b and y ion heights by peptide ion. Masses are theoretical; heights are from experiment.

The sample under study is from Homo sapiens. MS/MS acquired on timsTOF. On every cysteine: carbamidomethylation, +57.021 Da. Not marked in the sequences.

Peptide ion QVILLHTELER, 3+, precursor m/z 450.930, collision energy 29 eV
```
mz 392.701 intensity 999 (y6++),
mz 417.246 intensity 846 (y3),
mz 449.243 intensity 747 (y7++),
mz 505.785 intensity 793 (y8++),
mz 546.288 intensity 930 (y4),
mz 562.327 intensity 679 (y9++),
mz 647.336 intensity 953 (y5),
mz 784.395 intensity 602 (y6),
mz 897.479 intensity 359 (y7),
mz 1010.563 intensity 534 (y8)
```

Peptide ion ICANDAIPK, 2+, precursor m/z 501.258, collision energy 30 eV
```
mz 244.166 intensity 999 (y2),
mz 357.250 intensity 339 (y3),
mz 428.287 intensity 356 (y4),
mz 543.314 intensity 851 (y5),
mz 645.266 intensity 973 (b6),
mz 657.357 intensity 278 (y6),
mz 728.394 intensity 521 (y7),
mz 758.350 intensity 269 (b7),
mz 888.424 intensity 339 (y8)
```

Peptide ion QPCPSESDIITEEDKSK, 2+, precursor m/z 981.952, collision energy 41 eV
```
mz 362.240 intensity 398 (y3),
mz 606.309 intensity 694 (y5),
mz 836.400 intensity 999 (y7),
mz 901.336 intensity 592 (b8),
mz 949.484 intensity 287 (y8),
mz 1014.420 intensity 712 (b9),
mz 1062.568 intensity 462 (y9),
mz 1577.754 intensity 453 (y14)
```

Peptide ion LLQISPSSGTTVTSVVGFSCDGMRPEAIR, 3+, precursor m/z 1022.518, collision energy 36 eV
```
mz 227.175 intensity 559 (b2),
mz 355.234 intensity 606 (b3),
mz 468.318 intensity 268 (b4),
mz 555.350 intensity 779 (b5),
mz 646.298 intensity 470 (y11++),
mz 739.435 intensity 392 (b7),
mz 748.343 intensity 309 (y13++),
mz 826.467 intensity 333 (b8),
mz 929.499 intensity 309 (y8),
mz 941.451 intensity 541 (y17++),
mz 1041.509 intensity 654 (y19++),
mz 1164.060 intensity 458 (y22++),
mz 1256.102 intensity 999 (y24++),
mz 1299.618 intensity 731 (y25++),
mz 1356.160 intensity 458 (y26++),
mz 1420.189 intensity 500 (y27++)
```

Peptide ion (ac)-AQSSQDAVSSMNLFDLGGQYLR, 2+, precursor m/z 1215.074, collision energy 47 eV
```
mz 242.114 intensity 446 (b2),
mz 288.203 intensity 999 (y2),
mz 329.146 intensity 367 (b3),
mz 416.178 intensity 377 (b4),
mz 451.266 intensity 223 (y3),
mz 544.236 intensity 399 (b5),
mz 579.325 intensity 345 (y4),
mz 636.346 intensity 712 (y5),
mz 659.263 intensity 303 (b6),
mz 693.368 intensity 356 (y6),
mz 730.300 intensity 367 (b7),
mz 806.452 intensity 723 (y7),
mz 829.369 intensity 266 (b8),
mz 916.401 intensity 186 (b9),
mz 921.479 intensity 287 (y8),
mz 1068.547 intensity 335 (y9),
mz 1181.631 intensity 590 (y10),
mz 1295.674 intensity 292 (y11),
mz 1426.715 intensity 478 (y12),
mz 1513.747 intensity 505 (y13),
mz 1600.779 intensity 276 (y14),
mz 1623.696 intensity 260 (b15)
```

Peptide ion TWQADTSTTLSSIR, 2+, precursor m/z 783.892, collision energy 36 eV
```
mz 288.134 intensity 690 (b2),
mz 288.203 intensity 147 (y2),
mz 416.193 intensity 999 (b3),
mz 462.267 intensity 994 (y4),
mz 487.230 intensity 527 (b4),
mz 575.351 intensity 304 (y5),
mz 602.257 intensity 279 (b5),
mz 676.399 intensity 274 (y6),
mz 703.305 intensity 609 (b6),
mz 777.446 intensity 152 (y7),
mz 790.337 intensity 259 (b7),
mz 864.479 intensity 284 (y8),
mz 965.526 intensity 517 (y9),
mz 1080.553 intensity 152 (y10),
mz 1151.590 intensity 527 (y11),
mz 1192.548 intensity 233 (b11),
mz 1279.580 intensity 365 (b12),
mz 1279.649 intensity 198 (y12)
```

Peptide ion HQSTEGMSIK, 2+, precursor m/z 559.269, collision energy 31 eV
```
mz 260.197 intensity 599 (y2),
mz 347.229 intensity 335 (y3),
mz 454.204 intensity 167 (b4),
mz 535.291 intensity 346 (y5),
mz 583.247 intensity 427 (b5),
mz 640.269 intensity 654 (b6),
mz 664.333 intensity 270 (y6),
mz 765.381 intensity 443 (y7),
mz 771.309 intensity 410 (b7),
mz 852.413 intensity 999 (y8),
mz 858.341 intensity 486 (b8),
mz 971.425 intensity 373 (b9),
mz 980.472 intensity 664 (y9)
```

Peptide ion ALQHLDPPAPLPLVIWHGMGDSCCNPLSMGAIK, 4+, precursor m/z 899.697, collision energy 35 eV
```
mz 260.197 intensity 121 (y2),
mz 331.234 intensity 160 (y3),
mz 339.682 intensity 175 (b6++),
mz 388.208 intensity 431 (b7++),
mz 388.255 intensity 60 (y4),
mz 408.736 intensity 298 (y8++),
mz 436.735 intensity 163 (b8++),
mz 450.246 intensity 78 (b4),
mz 465.758 intensity 144 (y9++),
mz 472.253 intensity 410 (b9++),
mz 519.296 intensity 46 (y5),
mz 520.780 intensity 999 (b10++),
mz 545.773 intensity 117 (y10++),
mz 563.330 intensity 137 (b5),
mz 577.322 intensity 483 (b11++),
mz 606.328 intensity 132 (y6),
mz 625.788 intensity 150 (y11++),
mz 625.848 intensity 258 (b12++),
mz 669.304 intensity 129 (y12++),
mz 678.357 intensity 359 (b6),
mz 682.390 intensity 163 (b13++),
mz 719.412 intensity 103 (y7),
mz 726.818 intensity 149 (y13++),
mz 731.924 intensity 153 (b14++),
mz 755.328 intensity 135 (y14++),
mz 775.410 intensity 130 (b7),
mz 788.466 intensity 137 (b15++),
mz 816.465 intensity 298 (y8),
mz 849.359 intensity 98 (y16++),
mz 872.462 intensity 167 (b8),
mz 881.506 intensity 124 (b16++),
mz 917.889 intensity 126 (y17++),
mz 930.508 intensity 118 (y9),
mz 943.500 intensity 302 (b9),
mz 950.036 intensity 115 (b17++),
mz 1010.928 intensity 244 (y18++),
mz 1040.552 intensity 130 (b10),
mz 1044.067 intensity 259 (b19++),
mz 1067.470 intensity 106 (y19++),
mz 1072.577 intensity 103 (b20++),
mz 1090.538 intensity 92 (y10),
mz 1117.005 intensity 71 (y20++),
mz 1130.091 intensity 49 (b21++),
mz 1153.636 intensity 117 (b11),
mz 1173.547 intensity 106 (y21++),
mz 1173.607 intensity 94 (b22++),
mz 1222.073 intensity 419 (y22++),
mz 1253.622 intensity 109 (b23++),
mz 1278.615 intensity 118 (y23++),
mz 1327.141 intensity 95 (y24++),
mz 1333.637 intensity 147 (b24++),
mz 1362.660 intensity 100 (y25++),
mz 1390.659 intensity 218 (b25++),
mz 1495.727 intensity 71 (b27++),
mz 1509.649 intensity 43 (y14)
```

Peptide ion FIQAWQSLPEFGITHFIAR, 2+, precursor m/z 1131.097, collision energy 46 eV
```
mz 389.218 intensity 999 (b3),
mz 460.255 intensity 753 (b4),
mz 643.367 intensity 569 (y5),
mz 646.335 intensity 799 (b5),
mz 774.393 intensity 968 (b6),
mz 861.425 intensity 622 (b7),
mz 974.509 intensity 577 (b8),
mz 1487.801 intensity 630 (y13)
```

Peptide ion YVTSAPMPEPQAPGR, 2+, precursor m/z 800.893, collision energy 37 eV
```
mz 263.139 intensity 888 (b2),
mz 329.193 intensity 616 (y3),
mz 364.187 intensity 726 (b3),
mz 400.230 intensity 424 (y4),
mz 451.219 intensity 454 (b4),
mz 522.256 intensity 409 (b5),
mz 619.309 intensity 303 (b6),
mz 625.342 intensity 570 (y6),
mz 750.349 intensity 434 (b7),
mz 847.402 intensity 177 (b8),
mz 851.437 intensity 787 (y8),
mz 976.444 intensity 565 (b9),
mz 982.477 intensity 288 (y9),
mz 1079.530 intensity 999 (y10),
mz 1150.567 intensity 338 (y11),
mz 1237.599 intensity 383 (y12)
```

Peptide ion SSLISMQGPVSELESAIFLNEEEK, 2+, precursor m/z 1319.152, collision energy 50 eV
```
mz 534.241 intensity 257 (y4),
mz 648.284 intensity 999 (y5),
mz 761.368 intensity 371 (y6),
mz 908.436 intensity 863 (y7),
mz 1092.557 intensity 264 (y9)
```